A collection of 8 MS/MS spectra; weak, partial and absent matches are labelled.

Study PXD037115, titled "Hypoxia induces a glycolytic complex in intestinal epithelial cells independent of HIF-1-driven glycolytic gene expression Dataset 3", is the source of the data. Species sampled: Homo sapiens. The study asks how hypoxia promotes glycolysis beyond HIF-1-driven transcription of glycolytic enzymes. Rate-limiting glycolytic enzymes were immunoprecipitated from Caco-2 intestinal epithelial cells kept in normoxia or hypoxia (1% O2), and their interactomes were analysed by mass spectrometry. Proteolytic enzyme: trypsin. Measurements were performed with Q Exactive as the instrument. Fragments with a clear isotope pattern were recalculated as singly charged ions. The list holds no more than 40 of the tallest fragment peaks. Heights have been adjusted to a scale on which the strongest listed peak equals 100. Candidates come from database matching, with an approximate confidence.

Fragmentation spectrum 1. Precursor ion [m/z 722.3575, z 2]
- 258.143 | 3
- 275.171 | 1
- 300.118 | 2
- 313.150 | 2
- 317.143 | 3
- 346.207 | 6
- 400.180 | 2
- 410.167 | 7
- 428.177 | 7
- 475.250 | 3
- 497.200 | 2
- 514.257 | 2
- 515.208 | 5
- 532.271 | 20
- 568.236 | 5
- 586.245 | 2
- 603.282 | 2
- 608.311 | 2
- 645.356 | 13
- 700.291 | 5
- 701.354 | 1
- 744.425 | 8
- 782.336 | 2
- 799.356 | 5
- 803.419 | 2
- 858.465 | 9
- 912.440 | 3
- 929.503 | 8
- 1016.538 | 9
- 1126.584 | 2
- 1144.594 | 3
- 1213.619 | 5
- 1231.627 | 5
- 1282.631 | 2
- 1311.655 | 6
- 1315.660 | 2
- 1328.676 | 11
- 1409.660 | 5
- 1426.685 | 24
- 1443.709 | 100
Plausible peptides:
1. DPSQSANVLGEAQK (99%)
Mods: none
Fragment ions:
- 258.143 | 3 = y2-NH3
- 275.171 | 1 = y2
- 300.118 | 2 = b3
- 313.150 | 2 = internal-PSQ
- 317.143 | 3 = ?
- 346.207 | 6 = y3
- 400.180 | 2 = a4
- 410.167 | 7 = b4-H2O
- 428.177 | 7 = b4
- 475.250 | 3 = y4
- 497.200 | 2 = b5-H2O
- 514.257 | 2 = y5-H2O
- 515.208 | 5 = b5
- 532.271 | 20 = y5
- 568.236 | 5 = b6-H2O
- 586.245 | 2 = b6
- 603.282 | 2 = ?
- 608.311 | 2 = ?
- 645.356 | 13 = y6
- 700.291 | 5 = b7
- 701.354 | 1 = ?
- 744.425 | 8 = y7
- 782.336 | 2 = b8-NH3
- 799.356 | 5 = b8
- 803.419 | 2 = ?
- 858.465 | 9 = y8
- 912.440 | 3 = b9
- 929.503 | 8 = y9
- 1016.538 | 9 = y10
- 1126.584 | 2 = y11-H2O
- 1144.594 | 3 = y11
- 1213.619 | 5 = y12-H2O
- 1231.627 | 5 = y12
- 1282.631 | 2 = ?
- 1311.655 | 6 = y13-NH3
- 1315.660 | 2 = ?
- 1328.676 | 11 = y13
- 1409.660 | 5 = ?
- 1426.685 | 24 = ?
- 1443.709 | 100 = precursor

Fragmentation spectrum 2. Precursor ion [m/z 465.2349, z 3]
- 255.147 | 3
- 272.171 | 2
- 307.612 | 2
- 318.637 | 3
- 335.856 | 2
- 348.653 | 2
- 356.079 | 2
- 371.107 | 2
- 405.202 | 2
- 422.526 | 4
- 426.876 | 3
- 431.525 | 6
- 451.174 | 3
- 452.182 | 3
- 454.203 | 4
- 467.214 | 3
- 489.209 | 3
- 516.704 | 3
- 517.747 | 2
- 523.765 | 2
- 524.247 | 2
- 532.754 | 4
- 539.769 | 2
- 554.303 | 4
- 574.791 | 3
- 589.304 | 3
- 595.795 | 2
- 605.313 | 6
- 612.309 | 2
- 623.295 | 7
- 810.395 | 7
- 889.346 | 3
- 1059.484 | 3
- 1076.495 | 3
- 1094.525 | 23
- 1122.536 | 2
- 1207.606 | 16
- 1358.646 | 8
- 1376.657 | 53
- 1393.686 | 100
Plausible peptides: unidentified

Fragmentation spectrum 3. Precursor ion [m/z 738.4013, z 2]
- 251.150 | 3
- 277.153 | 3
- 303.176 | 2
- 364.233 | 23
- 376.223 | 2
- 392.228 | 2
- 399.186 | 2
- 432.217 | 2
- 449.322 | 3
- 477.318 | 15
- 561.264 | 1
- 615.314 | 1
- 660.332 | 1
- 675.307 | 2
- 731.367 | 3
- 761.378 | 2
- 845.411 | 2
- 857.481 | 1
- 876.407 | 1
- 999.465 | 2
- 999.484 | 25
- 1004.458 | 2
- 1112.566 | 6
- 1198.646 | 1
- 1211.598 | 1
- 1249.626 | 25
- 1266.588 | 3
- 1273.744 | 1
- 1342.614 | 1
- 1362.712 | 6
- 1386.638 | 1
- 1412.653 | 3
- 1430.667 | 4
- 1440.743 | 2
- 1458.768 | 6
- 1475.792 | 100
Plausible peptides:
1. ILHLPNLNEEQR (99%)
Mods: none
Fragment ions:
- 251.150 | 3 = internal-LH
- 277.153 | 3 = ?
- 303.176 | 2 = y2
- 364.233 | 23 = b3
- 376.223 | 2 = ?
- 392.228 | 2 = ?
- 399.186 | 2 = ?
- 432.217 | 2 = y3
- 449.322 | 3 = a4
- 477.318 | 15 = b4
- 561.264 | 1 = y4
- 615.314 | 1 = ?
- 660.332 | 1 = ?
- 675.307 | 2 = y5
- 731.367 | 3 = ?
- 761.378 | 2 = ?
- 845.411 | 2 = ?
- 857.481 | 1 = ?
- 876.407 | 1 = ?
- 999.465 | 2 = ?
- 999.484 | 25 = y8
- 1004.458 | 2 = ?
- 1112.566 | 6 = y9
- 1198.646 | 1 = ?
- 1211.598 | 1 = ?
- 1249.626 | 25 = y10
- 1266.588 | 3 = ?
- 1273.744 | 1 = ?
- 1342.614 | 1 = ?
- 1362.712 | 6 = y11
- 1386.638 | 1 = ?
- 1412.653 | 3 = ?
- 1430.667 | 4 = ?
- 1440.743 | 2 = ?
- 1458.768 | 6 = ?
- 1475.792 | 100 = precursor

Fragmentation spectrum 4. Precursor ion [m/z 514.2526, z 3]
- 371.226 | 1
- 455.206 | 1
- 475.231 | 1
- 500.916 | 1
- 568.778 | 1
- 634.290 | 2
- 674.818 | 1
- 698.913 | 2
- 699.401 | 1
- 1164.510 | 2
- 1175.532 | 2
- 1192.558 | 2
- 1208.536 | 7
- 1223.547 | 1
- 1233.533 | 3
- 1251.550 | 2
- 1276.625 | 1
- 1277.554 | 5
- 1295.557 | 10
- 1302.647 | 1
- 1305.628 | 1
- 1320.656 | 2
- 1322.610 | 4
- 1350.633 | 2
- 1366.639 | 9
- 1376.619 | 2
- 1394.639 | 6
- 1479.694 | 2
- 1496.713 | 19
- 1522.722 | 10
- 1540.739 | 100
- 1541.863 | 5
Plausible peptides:
1. GYKHTLNQIDSVK, carrying a calcium ion in place of two protons (+37.947 Da) at an undetermined site (40%)
Fragment ions:
- 371.226 | 1 = ?
- 455.206 | 1 = ?
- 475.231 | 1 = ?
- 500.916 | 1 = ?
- 568.778 | 1 = ?
- 634.290 | 2 = ?
- 674.818 | 1 = ?
- 698.913 | 2 = ?
- 699.401 | 1 = ?
- 1164.510 | 2 = ?
- 1175.532 | 2 = y10-NH3
- 1192.558 | 2 = y10
- 1208.536 | 7 = b10
- 1223.547 | 1 = ?
- 1233.533 | 3 = ?
- 1251.550 | 2 = ?
- 1276.625 | 1 = ?
- 1277.554 | 5 = b11-H2O
- 1295.557 | 10 = b11
- 1302.647 | 1 = y11-H2O
- 1305.628 | 1 = ?
- 1320.656 | 2 = y11
- 1322.610 | 4 = ?
- 1350.633 | 2 = ?
- 1366.639 | 9 = a12
- 1376.619 | 2 = b12-H2O
- 1394.639 | 6 = b12
- 1479.694 | 2 = ?
- 1496.713 | 19 = ?
- 1522.722 | 10 = ?
- 1540.739 | 100 = precursor
- 1541.863 | 5 = ?

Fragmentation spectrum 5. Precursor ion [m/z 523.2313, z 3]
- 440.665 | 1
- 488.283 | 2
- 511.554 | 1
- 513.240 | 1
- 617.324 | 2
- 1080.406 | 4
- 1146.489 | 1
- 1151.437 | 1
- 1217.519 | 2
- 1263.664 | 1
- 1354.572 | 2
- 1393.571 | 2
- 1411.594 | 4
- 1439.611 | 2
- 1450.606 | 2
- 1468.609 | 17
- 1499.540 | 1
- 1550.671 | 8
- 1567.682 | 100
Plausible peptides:
1. VGGHAAEYGAEALER plus a calcium ion in place of two protons (+37.947 Da), site not determined (90%)
Fragment ions:
- 440.665 | 1 = b9++
- 488.283 | 2 = y4
- 511.554 | 1 = ?
- 513.240 | 1 = ?
- 617.324 | 2 = y5
- 1080.406 | 4 = b11
- 1146.489 | 1 = y10
- 1151.437 | 1 = b12
- 1217.519 | 2 = y11
- 1263.664 | 1 = ?
- 1354.572 | 2 = y12
- 1393.571 | 2 = b14
- 1411.594 | 4 = y13
- 1439.611 | 2 = ?
- 1450.606 | 2 = y14-H2O
- 1468.609 | 17 = y14
- 1499.540 | 1 = ?
- 1550.671 | 8 = ?
- 1567.682 | 100 = precursor

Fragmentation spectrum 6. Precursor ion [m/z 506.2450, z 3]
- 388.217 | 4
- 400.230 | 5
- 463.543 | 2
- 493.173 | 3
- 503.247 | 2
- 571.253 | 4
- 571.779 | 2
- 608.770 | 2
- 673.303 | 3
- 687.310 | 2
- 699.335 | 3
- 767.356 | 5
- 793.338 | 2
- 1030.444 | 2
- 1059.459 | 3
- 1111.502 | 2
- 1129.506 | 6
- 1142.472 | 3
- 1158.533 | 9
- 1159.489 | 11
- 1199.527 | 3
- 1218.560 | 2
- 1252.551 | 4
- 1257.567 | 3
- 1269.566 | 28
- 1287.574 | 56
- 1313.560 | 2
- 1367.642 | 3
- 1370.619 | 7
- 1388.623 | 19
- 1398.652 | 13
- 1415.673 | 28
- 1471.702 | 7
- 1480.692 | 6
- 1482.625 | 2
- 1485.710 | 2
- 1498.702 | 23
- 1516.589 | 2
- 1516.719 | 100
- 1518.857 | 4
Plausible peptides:
1. TKEVYELLDSPGK plus a calcium ion in place of two protons (+37.947 Da), site not determined (90%)
Fragment ions:
- 388.217 | 4 = y4
- 400.230 | 5 = ?
- 463.543 | 2 = ?
- 493.173 | 3 = ?
- 503.247 | 2 = ?
- 571.253 | 4 = y10-NH3++
- 571.779 | 2 = ?
- 608.770 | 2 = b10++
- 673.303 | 3 = ?
- 687.310 | 2 = ?
- 699.335 | 3 = y12-H2O++
- 767.356 | 5 = y7
- 793.338 | 2 = ?
- 1030.444 | 2 = ?
- 1059.459 | 3 = y9
- 1111.502 | 2 = b9-H2O
- 1129.506 | 6 = b9
- 1142.472 | 3 = ?
- 1158.533 | 9 = y10
- 1159.489 | 11 = ?
- 1199.527 | 3 = b10-NH3
- 1218.560 | 2 = ?
- 1252.551 | 4 = ?
- 1257.567 | 3 = ?
- 1269.566 | 28 = y11-H2O
- 1287.574 | 56 = y11
- 1313.560 | 2 = ?
- 1367.642 | 3 = ?
- 1370.619 | 7 = b12
- 1388.623 | 19 = ?
- 1398.652 | 13 = y12-NH3
- 1415.673 | 28 = y12
- 1471.702 | 7 = ?
- 1480.692 | 6 = ?
- 1482.625 | 2 = ?
- 1485.710 | 2 = ?
- 1498.702 | 23 = ?
- 1516.589 | 2 = ?
- 1516.719 | 100 = precursor
- 1518.857 | 4 = ?

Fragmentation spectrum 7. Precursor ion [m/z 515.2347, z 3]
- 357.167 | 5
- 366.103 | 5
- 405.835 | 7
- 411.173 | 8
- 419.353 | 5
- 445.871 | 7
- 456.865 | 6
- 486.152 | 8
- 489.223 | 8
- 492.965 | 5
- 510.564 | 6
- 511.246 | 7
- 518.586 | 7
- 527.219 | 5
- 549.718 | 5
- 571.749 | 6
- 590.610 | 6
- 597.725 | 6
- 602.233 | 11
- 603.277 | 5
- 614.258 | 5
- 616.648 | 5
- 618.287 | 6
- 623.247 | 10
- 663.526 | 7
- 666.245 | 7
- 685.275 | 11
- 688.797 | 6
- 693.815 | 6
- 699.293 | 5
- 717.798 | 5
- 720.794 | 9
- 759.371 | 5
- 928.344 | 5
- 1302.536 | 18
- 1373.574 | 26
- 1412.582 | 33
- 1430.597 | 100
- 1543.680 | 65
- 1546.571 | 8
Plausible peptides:
1. LGAVDESLSEETQK + a potassium ion in place of a proton (+37.956 Da) (site open) (35%)
Fragment ions:
- 357.167 | 5 = ?
- 366.103 | 5 = ?
- 405.835 | 7 = ?
- 411.173 | 8 = ?
- 419.353 | 5 = ?
- 445.871 | 7 = ?
- 456.865 | 6 = ?
- 486.152 | 8 = ?
- 489.223 | 8 = ?
- 492.965 | 5 = ?
- 510.564 | 6 = ?
- 511.246 | 7 = ?
- 518.586 | 7 = ?
- 527.219 | 5 = ?
- 549.718 | 5 = ?
- 571.749 | 6 = ?
- 590.610 | 6 = ?
- 597.725 | 6 = ?
- 602.233 | 11 = y10++
- 603.277 | 5 = ?
- 614.258 | 5 = ?
- 616.648 | 5 = ?
- 618.287 | 6 = ?
- 623.247 | 10 = ?
- 663.526 | 7 = ?
- 666.245 | 7 = ?
- 685.275 | 11 = ?
- 688.797 | 6 = ?
- 693.815 | 6 = ?
- 699.293 | 5 = ?
- 717.798 | 5 = ?
- 720.794 | 9 = ?
- 759.371 | 5 = ?
- 928.344 | 5 = ?
- 1302.536 | 18 = y11
- 1373.574 | 26 = y12
- 1412.582 | 33 = y13-H2O
- 1430.597 | 100 = y13
- 1543.680 | 65 = precursor
- 1546.571 | 8 = ?

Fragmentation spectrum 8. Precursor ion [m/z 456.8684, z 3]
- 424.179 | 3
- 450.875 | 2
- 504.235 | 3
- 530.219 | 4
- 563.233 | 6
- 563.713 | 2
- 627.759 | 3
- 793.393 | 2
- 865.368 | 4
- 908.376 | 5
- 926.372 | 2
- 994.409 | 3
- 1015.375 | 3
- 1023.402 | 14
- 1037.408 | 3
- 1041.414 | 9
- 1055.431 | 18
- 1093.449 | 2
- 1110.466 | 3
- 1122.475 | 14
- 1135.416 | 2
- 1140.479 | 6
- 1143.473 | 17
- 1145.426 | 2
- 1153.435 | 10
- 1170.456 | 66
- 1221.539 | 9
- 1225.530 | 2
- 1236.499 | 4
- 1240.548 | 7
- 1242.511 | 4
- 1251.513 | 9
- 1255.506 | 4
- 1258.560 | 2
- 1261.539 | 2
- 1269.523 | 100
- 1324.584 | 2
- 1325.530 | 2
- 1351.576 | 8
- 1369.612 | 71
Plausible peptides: not identified